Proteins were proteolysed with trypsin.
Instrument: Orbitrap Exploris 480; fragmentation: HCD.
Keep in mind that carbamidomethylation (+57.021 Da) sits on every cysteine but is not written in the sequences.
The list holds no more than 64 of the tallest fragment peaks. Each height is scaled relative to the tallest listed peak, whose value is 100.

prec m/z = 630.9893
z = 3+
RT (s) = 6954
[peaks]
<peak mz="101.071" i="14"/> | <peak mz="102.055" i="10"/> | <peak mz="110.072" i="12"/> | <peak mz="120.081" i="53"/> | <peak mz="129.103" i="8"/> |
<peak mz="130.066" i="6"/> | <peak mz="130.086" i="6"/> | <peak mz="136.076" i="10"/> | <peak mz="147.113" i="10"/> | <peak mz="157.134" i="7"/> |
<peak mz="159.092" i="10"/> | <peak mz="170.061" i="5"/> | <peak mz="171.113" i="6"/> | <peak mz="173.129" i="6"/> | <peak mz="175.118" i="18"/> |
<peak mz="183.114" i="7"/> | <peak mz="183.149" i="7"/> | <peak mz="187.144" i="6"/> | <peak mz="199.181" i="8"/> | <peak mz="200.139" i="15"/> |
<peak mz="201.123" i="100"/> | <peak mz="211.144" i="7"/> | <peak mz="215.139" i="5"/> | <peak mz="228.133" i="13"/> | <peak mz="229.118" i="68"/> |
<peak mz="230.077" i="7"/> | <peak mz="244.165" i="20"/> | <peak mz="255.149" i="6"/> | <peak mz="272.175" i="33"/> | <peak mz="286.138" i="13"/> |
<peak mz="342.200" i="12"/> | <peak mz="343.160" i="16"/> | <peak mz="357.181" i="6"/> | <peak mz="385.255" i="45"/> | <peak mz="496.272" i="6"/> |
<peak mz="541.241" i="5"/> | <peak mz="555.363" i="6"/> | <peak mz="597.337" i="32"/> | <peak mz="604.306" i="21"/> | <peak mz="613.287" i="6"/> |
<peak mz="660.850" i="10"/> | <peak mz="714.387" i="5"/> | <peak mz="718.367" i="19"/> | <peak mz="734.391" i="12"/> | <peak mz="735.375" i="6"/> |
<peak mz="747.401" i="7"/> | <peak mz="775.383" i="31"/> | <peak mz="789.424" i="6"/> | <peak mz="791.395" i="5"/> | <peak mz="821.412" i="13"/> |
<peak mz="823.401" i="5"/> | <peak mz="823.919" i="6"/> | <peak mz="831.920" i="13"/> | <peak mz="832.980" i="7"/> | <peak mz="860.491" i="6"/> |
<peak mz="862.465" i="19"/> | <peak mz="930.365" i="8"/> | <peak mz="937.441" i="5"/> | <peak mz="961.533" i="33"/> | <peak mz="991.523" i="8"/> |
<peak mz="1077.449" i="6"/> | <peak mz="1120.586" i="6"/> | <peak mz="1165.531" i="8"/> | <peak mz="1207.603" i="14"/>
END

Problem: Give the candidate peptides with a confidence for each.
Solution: DLLNDLSEGLSHPDPIR
Chance of being right: 99%

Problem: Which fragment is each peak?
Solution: y1 at 175.118, y3 at 385.255, y5 at 597.337, y6 at 734.391, y7 at 821.412, y9 at 991.523, y9^2+ at 496.272, y10 at 1120.586, y11 at 1207.603, y11^2+ at 604.306, y12^2+ at 660.850, y13^2+ at 718.367, y14^2+ at 775.383, y15^2+ at 831.920, b2 at 229.118, b3 at 342.200, y15-17^2+ at 823.401, a2 at 201.123, internal GL at 171.113, internal PI-28 at 183.149, internal LN-28 at 200.139, internal PI at 211.144, internal LN at 228.133, internal ND at 230.077, internal LND at 343.160, imm(E) at 102.055, imm(H) at 110.072